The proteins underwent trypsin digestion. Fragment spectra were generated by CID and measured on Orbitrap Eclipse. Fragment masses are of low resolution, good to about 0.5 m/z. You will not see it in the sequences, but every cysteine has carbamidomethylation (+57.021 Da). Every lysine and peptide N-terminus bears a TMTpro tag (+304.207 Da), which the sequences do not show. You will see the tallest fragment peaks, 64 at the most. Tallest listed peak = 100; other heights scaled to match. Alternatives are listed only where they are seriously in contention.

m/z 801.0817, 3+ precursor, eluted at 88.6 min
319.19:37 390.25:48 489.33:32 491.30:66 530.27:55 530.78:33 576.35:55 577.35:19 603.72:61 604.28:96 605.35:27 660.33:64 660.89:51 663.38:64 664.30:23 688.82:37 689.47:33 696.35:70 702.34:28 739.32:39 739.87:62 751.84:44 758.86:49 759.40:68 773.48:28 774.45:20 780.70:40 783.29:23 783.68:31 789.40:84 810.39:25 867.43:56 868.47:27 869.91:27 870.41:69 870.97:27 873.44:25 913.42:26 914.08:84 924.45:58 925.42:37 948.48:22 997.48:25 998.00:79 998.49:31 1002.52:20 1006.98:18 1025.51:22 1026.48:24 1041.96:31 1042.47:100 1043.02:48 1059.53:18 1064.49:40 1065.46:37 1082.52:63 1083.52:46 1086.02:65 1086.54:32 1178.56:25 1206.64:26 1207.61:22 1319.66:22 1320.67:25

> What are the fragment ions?
319.19: y3 +SGR
390.25: y4 +A
489.33: y5 +V
576.35: y6 +S
663.38: y7 +S
810.39: y8 +F
867.43: y9 +G
924.45: y10 +G
1025.51: y11 +T
1082.52: y12 +G
491.30: b2 +SV
873.44: b6
1002.52: b7 +E
1059.53: b8 +G
1206.64: b9 +F
1319.66: b10 +L
688.82: b11++ +G
739.87: b12++ +T
870.41: b15++ +GGF
913.42: b16++ +S
1006.98: b18++ +SV
1042.47: b19++ +A
1086.02: b20++ +S
758.86: b13-H2O++
1178.56: y13-NH3 or a9
577.35: y6 isotope
664.30: y7 isotope
868.47: y9 isotope
925.42: y10 isotope
1083.52: y12 isotope
1207.61: b9 isotope

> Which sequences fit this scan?
SVPEGVEGFLGTGGFSSVASGR (prob. 0.99)

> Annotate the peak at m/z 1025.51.
m/z 1025.51 is assigned as y11, that is, the last 11 residues (TGGFSSVASGR), charge 1+.